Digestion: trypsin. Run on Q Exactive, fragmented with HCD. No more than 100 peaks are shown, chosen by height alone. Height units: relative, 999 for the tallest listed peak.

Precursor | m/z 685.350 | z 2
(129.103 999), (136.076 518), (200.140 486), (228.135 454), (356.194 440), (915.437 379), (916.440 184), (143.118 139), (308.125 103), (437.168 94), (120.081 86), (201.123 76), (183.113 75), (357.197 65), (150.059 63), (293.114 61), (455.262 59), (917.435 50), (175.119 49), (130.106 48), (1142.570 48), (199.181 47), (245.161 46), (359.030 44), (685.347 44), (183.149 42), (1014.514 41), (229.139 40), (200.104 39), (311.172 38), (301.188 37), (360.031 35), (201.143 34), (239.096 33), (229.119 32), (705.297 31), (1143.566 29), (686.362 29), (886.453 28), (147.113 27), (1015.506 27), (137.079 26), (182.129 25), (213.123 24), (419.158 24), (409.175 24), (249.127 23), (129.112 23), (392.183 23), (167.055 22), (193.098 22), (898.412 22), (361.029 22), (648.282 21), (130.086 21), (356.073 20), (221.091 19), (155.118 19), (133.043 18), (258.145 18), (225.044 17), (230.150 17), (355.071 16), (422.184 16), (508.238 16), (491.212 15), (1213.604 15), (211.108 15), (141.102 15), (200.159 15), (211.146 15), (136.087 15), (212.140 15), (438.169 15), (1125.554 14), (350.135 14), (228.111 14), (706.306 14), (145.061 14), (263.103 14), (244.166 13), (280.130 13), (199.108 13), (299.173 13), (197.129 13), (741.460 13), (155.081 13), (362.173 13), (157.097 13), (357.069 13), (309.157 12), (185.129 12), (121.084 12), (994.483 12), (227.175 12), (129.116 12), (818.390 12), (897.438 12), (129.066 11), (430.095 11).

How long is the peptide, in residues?
Residues: 12.

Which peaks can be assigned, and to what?
129.103 is a1+ | 133.043 is immonium C(cam) | 155.081 is GP internal | 157.097 is b1+ | 175.119 is y1+ | 183.149 is PL-CO internal | 197.129 is VP internal | 200.104 is AQ internal | 200.140 is a2+ | 201.143 is a2+ M+1 | 211.146 is PL internal | 228.135 is b2+ | 229.139 is b2+ M+1 | 299.173 is AQV internal | 356.194 is b3+ | 357.197 is b3+ M+1 | 422.184 is y3+ | 455.262 is b4+ | 648.282 is y5+ | 685.347 is parent++ | 705.297 is y6+ | 706.306 is y6+ M+1 | 818.390 is y7+ | 897.438 is y8-H2O+ | 898.412 is y8-NH3+ | 915.437 is y8+ | 916.440 is y8+ M+1 | 917.435 is y8+ M+2 | 1014.514 is y9+ | 1142.570 is y10+ | 1143.566 is y10+ M+1 | 1213.604 is y11+

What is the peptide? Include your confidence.
(cam)-VAQVPLGPEC(cam)SR
Probability: 85%
Runners-up: none in contention

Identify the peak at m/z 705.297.
That's y6+ at m/z 705.297, in other words the last 6 residues (GPECSR), charge 1+.

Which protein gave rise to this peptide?
Glypican-1 (GPC1, P35052), residues 237 to 248.

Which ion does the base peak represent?
The annotation at m/z 129.103 is a1+, which stands for the first residue (V), charge 1+, minus CO.